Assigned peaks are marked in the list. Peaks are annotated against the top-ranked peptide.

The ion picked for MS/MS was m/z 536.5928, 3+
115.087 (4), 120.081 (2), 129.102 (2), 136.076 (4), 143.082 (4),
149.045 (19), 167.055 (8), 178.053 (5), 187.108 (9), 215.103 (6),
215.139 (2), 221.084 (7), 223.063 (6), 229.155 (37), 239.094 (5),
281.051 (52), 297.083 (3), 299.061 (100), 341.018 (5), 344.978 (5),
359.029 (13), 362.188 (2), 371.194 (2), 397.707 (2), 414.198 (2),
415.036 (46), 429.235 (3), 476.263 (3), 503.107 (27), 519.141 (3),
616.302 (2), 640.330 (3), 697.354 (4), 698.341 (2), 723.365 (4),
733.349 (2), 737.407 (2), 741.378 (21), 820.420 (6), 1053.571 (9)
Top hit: no reliable match
Precursor neutral mass: 1606.757 Da

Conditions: Origin (species): Homo sapiens. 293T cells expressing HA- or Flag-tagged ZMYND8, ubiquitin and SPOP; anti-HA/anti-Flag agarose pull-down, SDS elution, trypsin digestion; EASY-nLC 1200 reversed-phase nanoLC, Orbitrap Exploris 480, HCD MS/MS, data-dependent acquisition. Peptides were generated by digestion with trypsin. The peak lists were processed by MaxQuant, which moves fragments of known charge to their 1+ m/z.